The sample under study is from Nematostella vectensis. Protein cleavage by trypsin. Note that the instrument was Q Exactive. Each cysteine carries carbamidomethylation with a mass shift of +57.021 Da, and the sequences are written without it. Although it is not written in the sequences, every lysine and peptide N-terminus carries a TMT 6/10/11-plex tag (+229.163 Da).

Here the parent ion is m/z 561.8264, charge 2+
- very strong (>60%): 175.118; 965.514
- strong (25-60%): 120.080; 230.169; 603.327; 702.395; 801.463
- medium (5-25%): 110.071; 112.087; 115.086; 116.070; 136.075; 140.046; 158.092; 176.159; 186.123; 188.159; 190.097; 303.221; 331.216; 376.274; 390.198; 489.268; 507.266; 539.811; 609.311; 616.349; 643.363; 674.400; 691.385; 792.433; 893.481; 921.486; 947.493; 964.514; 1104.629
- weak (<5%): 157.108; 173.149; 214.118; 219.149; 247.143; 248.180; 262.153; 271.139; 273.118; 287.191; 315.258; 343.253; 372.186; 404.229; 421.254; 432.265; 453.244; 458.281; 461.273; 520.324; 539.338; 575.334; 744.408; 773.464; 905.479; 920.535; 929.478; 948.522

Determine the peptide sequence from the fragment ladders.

At charge 2+, a precursor m/z of 561.8264 gives a neutral mass of 1121.638 Da.

Start at 19.018 (water plus a proton) and follow the y series from the C-terminus:
y1 175.118: +156.100 = R
y3 421.254: +246.136 = a gap consistent with F + V
y4 520.324: +99.070 = V
y6 691.385: +171.061 = a gap consistent with G + N
y7 792.433: +101.048 = T
From the final y ion to the whole peptide (MH+): 330.21 = T with the terminal +229.16

b series read N-terminus first; origin at a proton (1.007):
b1 331.216: +330.209 = T with the terminal +229.16
b2 432.265: +101.049 = T
b4 603.327: +171.062 = a gap consistent with G + N
b5 702.395: +99.068 = V
b6 801.463: +99.068 = V
b7 948.522: +147.059 = F
From the final b ion to the whole peptide (MH+ minus water): 156.11 = R

These steps get as far as TT<gap 171.062>VVFR, leaving the gaps open.

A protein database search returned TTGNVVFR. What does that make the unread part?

Gap 171.062 -> GN (171.064)
Whole peptide: calculated 1121.640 Da, measured 1121.638.

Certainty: 98%
Peak labels: 175.12 = y_1; 230.17 = intact tag; 702.40 = b_5; 603.33 = b_4; 120.08 = imm. F; 801.46 = b_6; 792.43 = y_7; 158.09 = y_1-NH3; 674.40 = a_5; 112.09 = imm. R-NH3; 331.22 = b_1; 691.39 = y_6; 186.12 = int(NV-CO); 303.22 = a_1; 372.19 = int(TGNV); 575.33 = a_4; 214.12 = int(NV); 273.12 = int(TGN); 421.25 = y_3; 773.46 = a_6; 948.52 = b_7; 157.11 = y_1-H2O; 247.14 = int(VF); 432.27 = b_2; 520.32 = y_4; 404.23 = y_3-NH3; 219.15 = int(VF-CO); 920.54 = a_7; 271.14 = int(GNV)